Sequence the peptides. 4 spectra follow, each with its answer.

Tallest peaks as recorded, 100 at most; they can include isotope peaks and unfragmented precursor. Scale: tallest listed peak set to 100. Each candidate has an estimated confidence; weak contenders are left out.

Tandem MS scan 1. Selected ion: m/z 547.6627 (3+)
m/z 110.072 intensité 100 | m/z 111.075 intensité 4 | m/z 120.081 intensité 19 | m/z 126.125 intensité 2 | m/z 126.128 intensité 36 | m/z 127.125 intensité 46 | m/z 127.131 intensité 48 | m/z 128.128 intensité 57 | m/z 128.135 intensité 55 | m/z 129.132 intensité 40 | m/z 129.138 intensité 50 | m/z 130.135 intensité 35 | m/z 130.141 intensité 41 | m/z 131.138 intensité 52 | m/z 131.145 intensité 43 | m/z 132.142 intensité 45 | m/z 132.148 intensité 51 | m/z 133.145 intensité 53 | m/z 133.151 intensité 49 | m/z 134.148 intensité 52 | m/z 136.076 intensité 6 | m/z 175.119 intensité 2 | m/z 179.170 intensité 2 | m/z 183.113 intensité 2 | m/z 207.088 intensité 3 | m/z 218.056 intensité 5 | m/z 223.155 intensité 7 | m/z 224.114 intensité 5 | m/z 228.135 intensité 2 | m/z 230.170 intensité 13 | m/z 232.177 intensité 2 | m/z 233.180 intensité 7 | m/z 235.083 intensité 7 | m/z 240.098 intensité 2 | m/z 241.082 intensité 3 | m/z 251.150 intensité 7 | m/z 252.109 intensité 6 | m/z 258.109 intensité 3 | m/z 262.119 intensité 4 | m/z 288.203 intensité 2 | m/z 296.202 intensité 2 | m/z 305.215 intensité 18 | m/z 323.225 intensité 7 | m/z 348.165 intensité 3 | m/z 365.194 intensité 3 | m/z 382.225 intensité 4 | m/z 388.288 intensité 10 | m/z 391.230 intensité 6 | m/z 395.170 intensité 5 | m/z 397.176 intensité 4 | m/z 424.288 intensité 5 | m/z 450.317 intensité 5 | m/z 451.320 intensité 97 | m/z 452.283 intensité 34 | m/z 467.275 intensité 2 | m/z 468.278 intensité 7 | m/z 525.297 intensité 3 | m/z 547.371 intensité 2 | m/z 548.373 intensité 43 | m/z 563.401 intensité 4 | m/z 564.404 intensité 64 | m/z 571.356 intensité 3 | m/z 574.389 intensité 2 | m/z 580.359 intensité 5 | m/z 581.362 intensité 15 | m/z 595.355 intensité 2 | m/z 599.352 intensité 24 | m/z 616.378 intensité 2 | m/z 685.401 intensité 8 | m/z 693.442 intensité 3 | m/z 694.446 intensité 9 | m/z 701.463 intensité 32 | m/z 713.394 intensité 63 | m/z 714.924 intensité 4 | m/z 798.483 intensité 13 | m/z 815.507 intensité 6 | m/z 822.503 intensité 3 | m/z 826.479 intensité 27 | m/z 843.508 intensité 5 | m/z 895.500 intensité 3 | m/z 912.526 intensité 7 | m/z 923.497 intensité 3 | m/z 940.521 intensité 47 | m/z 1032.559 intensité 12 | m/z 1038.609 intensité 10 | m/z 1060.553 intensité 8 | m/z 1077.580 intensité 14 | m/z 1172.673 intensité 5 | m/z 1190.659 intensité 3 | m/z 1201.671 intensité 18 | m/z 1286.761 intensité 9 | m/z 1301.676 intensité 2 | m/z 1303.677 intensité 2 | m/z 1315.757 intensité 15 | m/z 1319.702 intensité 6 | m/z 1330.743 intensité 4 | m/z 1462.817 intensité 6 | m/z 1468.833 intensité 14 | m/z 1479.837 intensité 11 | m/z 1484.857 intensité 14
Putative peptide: [TMTpro]-FFNLNHLK[TMTpro]
Confidence: 99%
Annotated peaks: 110.07 is immonium H, 451.32 is y1, 564.40 is y2, 713.39 is b3, 128.13 is reporter, 128.14 is reporter, 133.15 is reporter, 131.14 is reporter, 134.15 is reporter, 132.15 is reporter, 129.14 is reporter, 133.15 is reporter, 127.13 is reporter, 940.52 is b5, 127.13 is reporter, 132.14 is reporter, 131.15 is reporter, 130.14 is reporter, 129.13 is reporter, 126.13 is reporter, 130.14 is reporter, 452.28 is b1, 701.46 is y3, 826.48 is b4, 599.35 is b2, 120.08 is immonium F, 305.22 is cleaved tag, 1077.58 is b6, 798.48 is y4-NH3, 1060.55 is b6-NH3, 685.40 is a3, 251.15 is int(HL), 223.16 is int(HL-CO), 912.53 is a5, 815.51 is y4, 252.11 is int(NH), 424.29 is a1, 224.11 is int(NH-CO), 262.12 is int(FN), 111.08 is immonium H isotope, 571.36 is a2, 365.19 is int(LNH), 1190.66 is b7, 923.50 is b5-NH3, 228.14 is int(NL), 595.36 is y7++, 126.13 is reporter

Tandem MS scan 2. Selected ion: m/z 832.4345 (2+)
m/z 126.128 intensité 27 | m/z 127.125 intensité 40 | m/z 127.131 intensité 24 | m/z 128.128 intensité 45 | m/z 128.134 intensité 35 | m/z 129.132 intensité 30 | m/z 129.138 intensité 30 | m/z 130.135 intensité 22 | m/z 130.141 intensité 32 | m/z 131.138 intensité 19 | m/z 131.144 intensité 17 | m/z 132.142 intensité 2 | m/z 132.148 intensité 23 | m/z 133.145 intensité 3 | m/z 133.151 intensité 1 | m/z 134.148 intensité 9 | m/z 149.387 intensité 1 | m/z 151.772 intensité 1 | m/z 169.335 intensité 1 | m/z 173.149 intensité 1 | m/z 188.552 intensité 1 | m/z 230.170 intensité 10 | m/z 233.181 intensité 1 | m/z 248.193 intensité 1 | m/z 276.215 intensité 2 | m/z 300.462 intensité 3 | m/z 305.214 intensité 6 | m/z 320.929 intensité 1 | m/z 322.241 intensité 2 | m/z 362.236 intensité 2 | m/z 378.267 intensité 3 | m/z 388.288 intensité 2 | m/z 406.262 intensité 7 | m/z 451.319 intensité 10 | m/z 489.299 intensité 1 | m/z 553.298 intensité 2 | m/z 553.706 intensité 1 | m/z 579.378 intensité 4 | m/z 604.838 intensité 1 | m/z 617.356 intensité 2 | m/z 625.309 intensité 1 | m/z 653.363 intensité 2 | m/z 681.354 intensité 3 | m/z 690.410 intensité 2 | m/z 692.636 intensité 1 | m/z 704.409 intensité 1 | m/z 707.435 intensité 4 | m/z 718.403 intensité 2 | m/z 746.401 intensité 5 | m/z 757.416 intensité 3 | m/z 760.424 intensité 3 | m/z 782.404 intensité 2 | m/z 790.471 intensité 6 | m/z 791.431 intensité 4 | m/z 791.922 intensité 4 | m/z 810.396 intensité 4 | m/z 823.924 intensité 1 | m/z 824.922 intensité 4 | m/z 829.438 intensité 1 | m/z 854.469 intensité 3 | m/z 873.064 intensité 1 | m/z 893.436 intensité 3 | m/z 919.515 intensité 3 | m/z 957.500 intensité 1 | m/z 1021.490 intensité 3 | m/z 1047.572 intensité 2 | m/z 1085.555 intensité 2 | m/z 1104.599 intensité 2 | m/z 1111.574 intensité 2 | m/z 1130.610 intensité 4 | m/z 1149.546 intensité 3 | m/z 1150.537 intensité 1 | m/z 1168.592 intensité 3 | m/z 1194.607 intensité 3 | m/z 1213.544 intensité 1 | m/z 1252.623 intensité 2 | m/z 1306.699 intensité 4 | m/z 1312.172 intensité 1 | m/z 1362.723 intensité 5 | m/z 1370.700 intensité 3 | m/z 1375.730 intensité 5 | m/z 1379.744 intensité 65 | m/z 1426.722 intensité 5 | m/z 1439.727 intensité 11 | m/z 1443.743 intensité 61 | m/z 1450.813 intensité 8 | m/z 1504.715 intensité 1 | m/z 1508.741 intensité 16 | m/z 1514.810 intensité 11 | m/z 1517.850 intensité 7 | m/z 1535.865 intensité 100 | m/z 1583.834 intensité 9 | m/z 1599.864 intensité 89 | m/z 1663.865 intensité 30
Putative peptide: [TMTpro]-TM[Oxidation]QEM[Oxidation]QQK[TMTpro]
Confidence: 90%
Annotated peaks: 128.13 is reporter, 127.13 is reporter, 128.13 is reporter, 130.14 is reporter, 129.14 is reporter, 129.13 is reporter, 1663.87 is p, 126.13 is reporter, 127.13 is reporter, 132.15 is reporter, 130.14 is reporter, 131.14 is reporter, 131.14 is reporter, 451.32 is y1, 134.15 is reporter, 406.26 is b1, 790.47 is y4-CH4SO, 305.21 is cleaved tag, 746.40 is b4-CH4SO, 579.38 is y2, 810.40 is b4, 707.44 is y3, 919.52 is y5-CH4SO, 1021.49 is b6-CH4SO, 854.47 is y4, 133.15 is reporter, 893.44 is b5-CH4SO, 1194.61 is y7-CH4SO, 1149.55 is b7-CH4SO, 378.27 is a1, 681.35 is b3, 1111.57 is y6, 1047.57 is y6-CH4SO, 690.41 is y3-NH3, 782.40 is a4, 617.36 is b3-CH4SO, 553.30 is b2, 132.14 is reporter, 653.36 is a3, 489.30 is b2-CH4SO, 133.15 is reporter, 823.92 is p-NH3++, 1213.54 is b7

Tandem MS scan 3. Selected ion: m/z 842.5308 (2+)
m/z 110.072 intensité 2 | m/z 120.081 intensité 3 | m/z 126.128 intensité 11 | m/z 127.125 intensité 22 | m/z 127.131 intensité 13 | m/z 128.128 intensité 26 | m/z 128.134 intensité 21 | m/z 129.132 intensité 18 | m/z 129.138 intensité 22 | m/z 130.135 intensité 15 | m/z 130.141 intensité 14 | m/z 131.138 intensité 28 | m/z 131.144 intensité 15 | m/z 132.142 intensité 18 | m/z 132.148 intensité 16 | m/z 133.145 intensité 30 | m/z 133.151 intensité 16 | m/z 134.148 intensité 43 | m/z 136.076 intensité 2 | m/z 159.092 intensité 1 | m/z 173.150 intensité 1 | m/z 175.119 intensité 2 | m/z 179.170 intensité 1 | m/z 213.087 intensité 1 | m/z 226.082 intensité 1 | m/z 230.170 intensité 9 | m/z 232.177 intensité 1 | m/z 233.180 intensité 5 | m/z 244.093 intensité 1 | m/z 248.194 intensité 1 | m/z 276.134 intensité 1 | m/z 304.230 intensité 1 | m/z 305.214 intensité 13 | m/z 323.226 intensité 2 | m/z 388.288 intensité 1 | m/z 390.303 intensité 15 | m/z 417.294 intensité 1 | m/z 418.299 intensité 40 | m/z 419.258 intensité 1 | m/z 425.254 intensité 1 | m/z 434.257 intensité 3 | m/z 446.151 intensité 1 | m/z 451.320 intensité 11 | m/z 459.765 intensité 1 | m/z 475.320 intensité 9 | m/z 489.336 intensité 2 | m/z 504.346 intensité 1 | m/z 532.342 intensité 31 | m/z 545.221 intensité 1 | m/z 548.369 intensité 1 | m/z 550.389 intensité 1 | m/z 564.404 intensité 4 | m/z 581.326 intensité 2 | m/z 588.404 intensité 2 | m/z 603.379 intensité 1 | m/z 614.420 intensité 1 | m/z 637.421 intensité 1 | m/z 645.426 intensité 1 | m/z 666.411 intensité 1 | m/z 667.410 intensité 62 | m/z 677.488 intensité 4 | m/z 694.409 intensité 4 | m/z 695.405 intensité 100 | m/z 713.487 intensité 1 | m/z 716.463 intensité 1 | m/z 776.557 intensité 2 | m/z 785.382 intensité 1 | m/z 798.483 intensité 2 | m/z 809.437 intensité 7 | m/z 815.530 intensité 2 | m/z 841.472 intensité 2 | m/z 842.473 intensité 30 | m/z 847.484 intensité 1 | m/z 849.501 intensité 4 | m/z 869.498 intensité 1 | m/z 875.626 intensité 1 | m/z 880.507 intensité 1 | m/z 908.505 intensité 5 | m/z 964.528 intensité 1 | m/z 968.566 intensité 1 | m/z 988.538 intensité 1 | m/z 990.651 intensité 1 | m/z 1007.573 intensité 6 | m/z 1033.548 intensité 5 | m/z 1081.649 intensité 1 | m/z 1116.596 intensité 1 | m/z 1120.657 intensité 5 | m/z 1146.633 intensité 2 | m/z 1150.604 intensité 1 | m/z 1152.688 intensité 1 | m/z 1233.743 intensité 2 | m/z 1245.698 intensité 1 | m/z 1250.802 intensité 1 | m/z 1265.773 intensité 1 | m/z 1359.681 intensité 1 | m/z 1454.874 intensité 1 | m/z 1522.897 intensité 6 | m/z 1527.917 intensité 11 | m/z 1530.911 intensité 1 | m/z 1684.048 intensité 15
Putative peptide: [TMTpro]-EFLDVVLIK[TMTpro]
Confidence: 90%
Annotated peaks: 134.15 is reporter, 133.15 is reporter, 131.14 is reporter, 128.13 is reporter, 127.13 is reporter, 129.14 is reporter, 128.13 is reporter, 132.14 is reporter, 129.13 is reporter, 133.15 is reporter, 132.15 is reporter, 130.14 is reporter, 131.14 is reporter, 1684.05 is p, 130.14 is reporter, 127.13 is reporter, 305.21 is cleaved tag, 126.13 is reporter, 451.32 is y1, 809.44 is b4, 1007.57 is b6, 908.51 is b5, 1120.66 is b7, 564.40 is y2, 677.49 is y3, 694.41 is b3, 434.26 is b1, 120.08 is immonium F, 776.56 is y4, 1233.74 is b8, 581.33 is b2, 875.63 is y5, 990.65 is y6, 666.41 is a3, 1250.80 is y8, 880.51 is a5

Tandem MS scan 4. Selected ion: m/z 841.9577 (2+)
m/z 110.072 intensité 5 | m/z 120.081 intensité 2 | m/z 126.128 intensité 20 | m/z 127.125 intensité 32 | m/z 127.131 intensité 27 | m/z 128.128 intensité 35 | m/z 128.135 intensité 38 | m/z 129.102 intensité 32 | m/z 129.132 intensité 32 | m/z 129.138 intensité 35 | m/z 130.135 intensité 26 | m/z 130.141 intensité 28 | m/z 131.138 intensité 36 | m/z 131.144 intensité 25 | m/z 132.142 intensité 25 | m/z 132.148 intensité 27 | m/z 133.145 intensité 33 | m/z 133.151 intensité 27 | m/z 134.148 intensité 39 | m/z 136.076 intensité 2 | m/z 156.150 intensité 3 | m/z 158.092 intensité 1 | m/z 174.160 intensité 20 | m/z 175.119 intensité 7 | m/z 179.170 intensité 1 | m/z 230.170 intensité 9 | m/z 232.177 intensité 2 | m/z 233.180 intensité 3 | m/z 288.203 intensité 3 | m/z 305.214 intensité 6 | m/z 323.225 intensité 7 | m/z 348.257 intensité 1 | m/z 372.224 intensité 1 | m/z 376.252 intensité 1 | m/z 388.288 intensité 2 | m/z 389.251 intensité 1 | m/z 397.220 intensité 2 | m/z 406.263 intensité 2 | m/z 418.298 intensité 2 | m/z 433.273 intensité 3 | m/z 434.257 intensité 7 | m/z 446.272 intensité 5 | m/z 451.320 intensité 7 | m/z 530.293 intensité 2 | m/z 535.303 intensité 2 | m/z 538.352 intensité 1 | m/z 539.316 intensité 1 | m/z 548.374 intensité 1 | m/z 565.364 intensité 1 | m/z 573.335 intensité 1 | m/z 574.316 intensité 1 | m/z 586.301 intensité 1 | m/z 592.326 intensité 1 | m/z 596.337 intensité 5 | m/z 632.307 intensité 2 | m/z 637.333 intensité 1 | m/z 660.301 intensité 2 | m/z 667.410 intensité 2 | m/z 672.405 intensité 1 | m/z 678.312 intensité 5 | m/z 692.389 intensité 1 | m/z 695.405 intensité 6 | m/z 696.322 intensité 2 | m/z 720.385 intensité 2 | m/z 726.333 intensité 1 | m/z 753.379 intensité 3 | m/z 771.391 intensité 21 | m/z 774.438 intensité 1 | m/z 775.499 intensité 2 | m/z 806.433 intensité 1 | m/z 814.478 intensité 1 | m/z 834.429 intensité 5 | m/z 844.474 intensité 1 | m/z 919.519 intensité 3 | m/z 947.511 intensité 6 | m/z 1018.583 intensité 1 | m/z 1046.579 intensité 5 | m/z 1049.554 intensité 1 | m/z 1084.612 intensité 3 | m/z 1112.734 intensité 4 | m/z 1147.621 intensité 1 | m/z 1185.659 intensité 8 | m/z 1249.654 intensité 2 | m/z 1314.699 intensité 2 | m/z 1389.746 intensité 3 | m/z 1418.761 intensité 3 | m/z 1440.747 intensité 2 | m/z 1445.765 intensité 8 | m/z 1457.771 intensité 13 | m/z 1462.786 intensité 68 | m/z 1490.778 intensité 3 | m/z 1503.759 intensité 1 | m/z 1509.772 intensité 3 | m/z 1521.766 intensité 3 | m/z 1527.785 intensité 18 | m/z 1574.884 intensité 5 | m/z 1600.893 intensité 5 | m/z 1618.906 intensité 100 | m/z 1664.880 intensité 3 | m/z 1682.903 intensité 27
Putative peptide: [TMTpro]-ETGQNLVTM[Oxidation]TLR
Confidence: 90%
Annotated peaks: 134.15 is reporter, 128.14 is reporter, 131.14 is reporter, 128.13 is reporter, 129.14 is reporter, 133.15 is reporter, 127.13 is reporter, 129.13 is reporter, 130.14 is reporter, 1682.90 is p, 133.15 is reporter, 127.13 is reporter, 132.15 is reporter, 130.14 is reporter, 131.14 is reporter, 132.14 is reporter, 126.13 is reporter, 1185.66 is y11-CH4SO, 175.12 is y1, 434.26 is b1, 305.21 is cleaved tag, 947.51 is b6, 834.43 is b5, 1046.58 is b7, 1490.78 is b11-H2O, 288.20 is y2, 919.52 is a6, 1084.61 is y10-CH4SO, 720.39 is b4, 535.30 is b2, 1249.65 is y11, 406.26 is a1, 1147.62 is b8, 692.39 is a4, 806.43 is a5, 372.22 is y3-NH3, 573.34 is y5-CH4SO, 158.09 is y1-NH3, 637.33 is y5, 574.32 is b3-H2O, 1018.58 is a7, 389.25 is y3, 672.41 is y6-CH4SO, 592.33 is b3

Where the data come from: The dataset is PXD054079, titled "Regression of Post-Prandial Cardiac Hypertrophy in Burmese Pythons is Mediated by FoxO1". Organism: Python bivittatus. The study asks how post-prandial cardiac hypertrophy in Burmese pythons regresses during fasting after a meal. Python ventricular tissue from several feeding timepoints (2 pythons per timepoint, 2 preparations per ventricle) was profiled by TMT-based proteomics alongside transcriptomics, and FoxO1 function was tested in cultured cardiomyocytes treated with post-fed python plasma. The protease here was trypsin. Instrument of acquisition: Q Exactive HF-X. Fragments with a clear isotope pattern were recalculated as singly charged ions.